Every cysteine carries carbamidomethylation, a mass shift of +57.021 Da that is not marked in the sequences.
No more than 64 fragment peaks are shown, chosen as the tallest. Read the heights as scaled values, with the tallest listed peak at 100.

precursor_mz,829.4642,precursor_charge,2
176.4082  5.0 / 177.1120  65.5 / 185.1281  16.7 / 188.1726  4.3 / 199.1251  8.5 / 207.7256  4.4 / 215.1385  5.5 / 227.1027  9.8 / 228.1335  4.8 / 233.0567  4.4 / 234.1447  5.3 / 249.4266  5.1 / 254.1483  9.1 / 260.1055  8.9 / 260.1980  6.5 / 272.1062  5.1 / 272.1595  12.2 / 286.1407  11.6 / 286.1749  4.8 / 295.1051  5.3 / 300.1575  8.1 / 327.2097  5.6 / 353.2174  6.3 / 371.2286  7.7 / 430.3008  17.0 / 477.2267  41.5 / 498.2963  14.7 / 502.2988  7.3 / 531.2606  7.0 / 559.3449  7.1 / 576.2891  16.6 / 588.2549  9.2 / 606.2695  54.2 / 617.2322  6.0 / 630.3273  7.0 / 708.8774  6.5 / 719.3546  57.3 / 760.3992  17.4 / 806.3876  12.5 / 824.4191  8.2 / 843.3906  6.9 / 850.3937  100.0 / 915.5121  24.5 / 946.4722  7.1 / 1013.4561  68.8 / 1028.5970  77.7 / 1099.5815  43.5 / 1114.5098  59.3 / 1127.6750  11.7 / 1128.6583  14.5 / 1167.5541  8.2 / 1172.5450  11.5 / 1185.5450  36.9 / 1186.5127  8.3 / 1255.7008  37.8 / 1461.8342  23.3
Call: IGTMQVLNELEGLLK
Confidence in the match: high
PTMs: none | Chemical formula: C73H128N18O23S | Calculated mass: 1656.9120 Da | Matched intensity: 22% | Cleavages seen: 7 of 14 | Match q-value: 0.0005 | Taxon: Helicobacter pylori | Order taken from the database: I1-T3, M4-Q5, N8-L10, G12-L13, L14-K15
Assigned peaks: 260.20 = y2, 430.30 = y4, 559.34 = y5, 915.51 = y8, 1028.60 = y9, 1127.68 = y10, 272.16 = b3, 531.26 = b5, 630.33 = b6, 1099.58 = b10, 254.15 = b3-H2O, 300.16 = internal LEG
Looks chimeric with: ALIGFCGSPWTLATYMIEGEGSK (3+), giving 185.13 = b2, 234.14 = y2, 477.23 = y5, 502.30 = b5, 606.27 = y6, 719.35 = b7, 806.39 = b8, 850.39 = y8, 1013.46 = y9, 1114.51 = y10, 1185.55 = y11

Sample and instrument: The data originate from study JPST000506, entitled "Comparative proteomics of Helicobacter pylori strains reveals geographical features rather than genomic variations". Sample details: organism: Helicobacter pylori. The proteins had been digested by trypsin.